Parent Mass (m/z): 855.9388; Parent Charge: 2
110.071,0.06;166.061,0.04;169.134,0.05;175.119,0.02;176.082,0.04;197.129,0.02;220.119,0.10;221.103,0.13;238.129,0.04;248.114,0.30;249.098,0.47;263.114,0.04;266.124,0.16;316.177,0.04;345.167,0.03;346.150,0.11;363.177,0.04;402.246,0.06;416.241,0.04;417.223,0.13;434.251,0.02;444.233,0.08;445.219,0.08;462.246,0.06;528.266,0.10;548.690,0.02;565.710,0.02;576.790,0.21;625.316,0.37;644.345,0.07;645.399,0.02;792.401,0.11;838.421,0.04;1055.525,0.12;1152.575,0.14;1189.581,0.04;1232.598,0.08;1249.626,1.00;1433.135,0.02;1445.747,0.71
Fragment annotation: 110.071: imm. H, 169.134: int. PV-CO, 175.119: y1, 197.129: int. PV, 238.129: a2, 248.114: b2-H2O, 249.098: b2-NH3, 266.124: b2, 345.167: b3-H2O, 346.150: b3-NH3, 363.177: b3, 402.246: y3, 434.251: a4, 444.233: b4-H2O, 445.219: b4-NH3, 462.246: b4, 528.266: y9++, 576.790: y10++, 625.316: y11++, 644.345: y5, 1055.525: y9, 1152.575: y10, 1232.598: y11-NH3, 1249.626: y11, 1445.747: y13
Leading candidate: QHPVPPPAQN[Deamidated]QNQVR - moderate / QHPVPPPAQ[Deamidated]NQNQVR - very weak
Protein match: Zyxin (ZYX, Q15942) | Measured neutral mass: 1709.863 Da

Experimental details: Organism: Homo sapiens. Sample conditions: clinical group: histologically normal; time: adult; material: prostate; extract: basic reversed-phase peptide fractionation; method: basic reversed-phase fractionation, LTQ Orbitrap Elite; fraction: 17. The protease here was trypsin. Which fragmentation method? HCD.